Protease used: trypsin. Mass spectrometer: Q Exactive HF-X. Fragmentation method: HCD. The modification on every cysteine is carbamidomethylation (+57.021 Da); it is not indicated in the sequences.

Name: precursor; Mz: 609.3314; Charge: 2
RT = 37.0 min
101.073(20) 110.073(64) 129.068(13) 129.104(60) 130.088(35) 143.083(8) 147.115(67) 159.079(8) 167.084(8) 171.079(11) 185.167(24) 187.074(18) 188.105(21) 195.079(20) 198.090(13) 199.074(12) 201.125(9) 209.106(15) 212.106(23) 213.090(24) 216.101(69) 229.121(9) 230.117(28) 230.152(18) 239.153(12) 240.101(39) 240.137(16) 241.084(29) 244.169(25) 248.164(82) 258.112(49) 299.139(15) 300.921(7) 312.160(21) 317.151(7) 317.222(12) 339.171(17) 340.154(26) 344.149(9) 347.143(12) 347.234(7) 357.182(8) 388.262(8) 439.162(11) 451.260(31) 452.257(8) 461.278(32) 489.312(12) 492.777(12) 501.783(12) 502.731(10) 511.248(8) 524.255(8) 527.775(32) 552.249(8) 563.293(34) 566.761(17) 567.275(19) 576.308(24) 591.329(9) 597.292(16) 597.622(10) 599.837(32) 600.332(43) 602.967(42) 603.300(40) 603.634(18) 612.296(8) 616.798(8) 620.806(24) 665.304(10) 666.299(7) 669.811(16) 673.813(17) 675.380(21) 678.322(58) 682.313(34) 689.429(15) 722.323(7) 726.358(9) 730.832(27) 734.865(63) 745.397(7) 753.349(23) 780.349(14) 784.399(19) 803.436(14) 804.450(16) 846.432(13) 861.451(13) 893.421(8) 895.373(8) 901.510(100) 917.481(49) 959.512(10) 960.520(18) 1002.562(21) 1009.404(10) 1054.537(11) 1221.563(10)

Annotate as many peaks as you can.
101.07: immonium Q | 129.10: y1-H2O | 130.09: y1-NH3 | 147.12: y1 | 188.11: a2 | 198.09: b2-H2O | 199.07: b2-NH3 | 216.10: b2 | 299.14: b3-H2O | 317.15: b3 | 388.26: y3 | 451.26: y8²⁺ | 489.31: y4 | 492.78: y9-H2O²⁺ | 501.78: y9²⁺ | 600.33: p-H2O²⁺ | 689.43: y6 | 804.45: y7 | 901.51: y8 | 1002.56: y9

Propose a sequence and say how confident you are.
NTTPDSLTLQK
Estimated confidence: almost certain
Probable co-eluting peptide: QEVLDDAHNQVDNVTK, 3+, precursor 608.97. Ions: 248.16: y2 | 258.11: b2 | 347.23: y3 | 357.18: b3 | 461.28: y4 | 576.31: y5 | 675.38: y6 | 803.44: y7 | 917.48: y8 | 1054.54: y9